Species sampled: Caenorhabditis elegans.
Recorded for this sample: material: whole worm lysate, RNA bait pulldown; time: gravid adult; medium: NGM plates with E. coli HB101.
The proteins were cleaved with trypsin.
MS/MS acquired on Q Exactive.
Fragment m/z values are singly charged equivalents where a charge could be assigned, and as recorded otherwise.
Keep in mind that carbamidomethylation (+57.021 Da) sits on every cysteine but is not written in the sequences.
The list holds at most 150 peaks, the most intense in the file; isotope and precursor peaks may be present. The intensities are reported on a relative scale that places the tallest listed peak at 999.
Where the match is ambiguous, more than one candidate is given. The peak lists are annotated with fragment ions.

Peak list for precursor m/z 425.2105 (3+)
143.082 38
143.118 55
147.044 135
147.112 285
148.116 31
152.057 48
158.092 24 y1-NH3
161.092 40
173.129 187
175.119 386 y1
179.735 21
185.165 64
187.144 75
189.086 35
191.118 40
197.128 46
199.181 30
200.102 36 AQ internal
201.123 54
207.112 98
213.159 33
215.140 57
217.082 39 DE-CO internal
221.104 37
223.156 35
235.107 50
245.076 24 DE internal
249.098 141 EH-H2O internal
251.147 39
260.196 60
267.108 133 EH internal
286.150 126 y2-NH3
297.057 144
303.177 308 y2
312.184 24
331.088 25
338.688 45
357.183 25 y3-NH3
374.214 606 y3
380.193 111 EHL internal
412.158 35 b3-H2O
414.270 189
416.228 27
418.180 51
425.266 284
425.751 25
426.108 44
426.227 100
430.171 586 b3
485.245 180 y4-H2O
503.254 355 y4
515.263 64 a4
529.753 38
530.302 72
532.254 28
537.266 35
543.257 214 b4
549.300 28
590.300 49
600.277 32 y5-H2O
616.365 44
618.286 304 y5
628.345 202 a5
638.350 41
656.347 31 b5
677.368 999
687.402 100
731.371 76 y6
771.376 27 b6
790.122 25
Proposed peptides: {"YEHLLDEAQR": "near certain"}
Chemical formula: C55H84N16O19
Monoisotopic mass: 1272.6099 Da
Mass error: -0.2 ppm
Intensity explained: 50%
Backbone bonds with an ion: 7 of 9
Protein: Cell division cycle 5-like protein (cdc-5l, G5EFC4)
Observed mass: 1272.610 Da
Stretches of unproven order: Y1-H3